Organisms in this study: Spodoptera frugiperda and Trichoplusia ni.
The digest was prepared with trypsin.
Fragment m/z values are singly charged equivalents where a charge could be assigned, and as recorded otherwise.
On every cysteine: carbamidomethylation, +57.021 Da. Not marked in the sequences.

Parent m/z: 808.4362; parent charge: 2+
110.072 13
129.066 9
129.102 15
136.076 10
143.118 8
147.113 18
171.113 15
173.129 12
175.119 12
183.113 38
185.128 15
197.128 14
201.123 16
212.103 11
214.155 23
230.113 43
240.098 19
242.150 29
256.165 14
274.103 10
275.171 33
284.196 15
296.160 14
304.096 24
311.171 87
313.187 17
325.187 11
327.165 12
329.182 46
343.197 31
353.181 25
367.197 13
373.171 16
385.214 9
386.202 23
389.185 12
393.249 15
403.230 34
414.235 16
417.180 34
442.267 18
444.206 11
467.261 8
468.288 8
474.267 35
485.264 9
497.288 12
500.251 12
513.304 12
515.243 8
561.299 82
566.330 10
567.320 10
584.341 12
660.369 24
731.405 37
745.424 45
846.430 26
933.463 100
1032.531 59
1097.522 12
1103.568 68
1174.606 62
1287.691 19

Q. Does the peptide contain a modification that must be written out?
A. No modifications to list.

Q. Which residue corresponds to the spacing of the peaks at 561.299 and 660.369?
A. The spacing of 99.070 matches valine (V), whose residue mass is 99.068.

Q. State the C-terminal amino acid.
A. That is lysine (K).

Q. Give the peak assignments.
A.
933.463 y10
311.171 b3-H2O
561.299 y6
1103.568 y12
1174.606 y13
1032.531 y11
329.182 b3
230.113 internal TQ
183.113 b2-H2O
731.405 y8
474.267 y5
403.230 y4
275.171 y3
343.197 internal TQL
242.150 internal QL
846.430 y9
660.369 y7
214.155 internal QL-CO
386.202 y4-NH3
1287.691 y14
442.267 b4
147.113 y1
313.187 internal QLA
201.123 b2
373.171 internal AVSD
414.235 internal TQLA
129.102 y1-H2O
185.128 internal LA
171.113 internal AV
256.165 internal LAA
584.341 b6
513.304 b5
173.129 a2
325.187 internal TQL-H2O
212.103 internal TQ-H2O
274.103 internal SDA
566.330 b6-H2O
129.066 internal GA
143.118 internal AV-CO

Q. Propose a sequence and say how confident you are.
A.
1. VTQLAAVSDAVSAQGAK (confidence 99%)

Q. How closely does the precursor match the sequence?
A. The error is +0.1 ppm relative to the theoretical m/z of 808.4361.

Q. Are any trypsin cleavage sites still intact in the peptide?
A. None.